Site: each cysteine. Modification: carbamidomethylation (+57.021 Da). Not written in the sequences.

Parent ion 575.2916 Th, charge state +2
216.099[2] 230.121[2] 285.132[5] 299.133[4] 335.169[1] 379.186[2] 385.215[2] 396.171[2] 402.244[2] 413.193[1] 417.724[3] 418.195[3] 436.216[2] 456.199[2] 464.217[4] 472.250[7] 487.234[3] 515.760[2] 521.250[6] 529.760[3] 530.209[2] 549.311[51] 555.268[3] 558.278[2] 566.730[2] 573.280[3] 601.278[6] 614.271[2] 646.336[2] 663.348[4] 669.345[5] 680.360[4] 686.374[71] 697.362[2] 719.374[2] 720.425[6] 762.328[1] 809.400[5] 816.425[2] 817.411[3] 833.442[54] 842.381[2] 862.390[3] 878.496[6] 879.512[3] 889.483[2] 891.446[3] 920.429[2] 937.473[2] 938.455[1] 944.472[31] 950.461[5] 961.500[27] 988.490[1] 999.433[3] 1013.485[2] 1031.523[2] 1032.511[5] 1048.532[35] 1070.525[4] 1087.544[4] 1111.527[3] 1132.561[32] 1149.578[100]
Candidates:
1. TSQFHFNLR (prob. 99%)
Mods: none
Formula: C52H76N16O14
Calculated monoisotopic mass: 1148.5727 Da
Bond coverage: 7 of 8
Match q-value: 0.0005
Order not shown by the fragments: L8-R9
Fragment assignments: 1149.578 is precursor+ | 686.374 is y5+ | 833.442 is y6+ | 549.311 is y4+ | 1048.532 is y8+ | 944.472 is y7-NH3+ | 961.500 is y7+ | 601.278 is b5+ | 669.345 is y5-NH3+ | 464.217 is b4+ | 299.133 is b3-H2O+ | 862.390 is b7+ | 573.280 is a5+ | 402.244 is y3+ | 515.760 is y8-H2O++ | 816.425 is y6-NH3+ | 436.216 is a4+ | 216.099 is int. SQ | 1031.523 is y8-NH3+ | 385.215 is y3-NH3+ | 413.193 is int. QFH

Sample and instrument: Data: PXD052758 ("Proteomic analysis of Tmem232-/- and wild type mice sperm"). The specimen is from Mus musculus. The sample: material: sperm from caudal epididymis; time: 8 weeks old; multiplexed genotypes: Tmem232 knockout and wild type. The peptides come from proteins digested with trypsin. The data come from timsTOF Pro. Processing: isotope clusters collapsed and converted to charge 1; other peaks left as measured.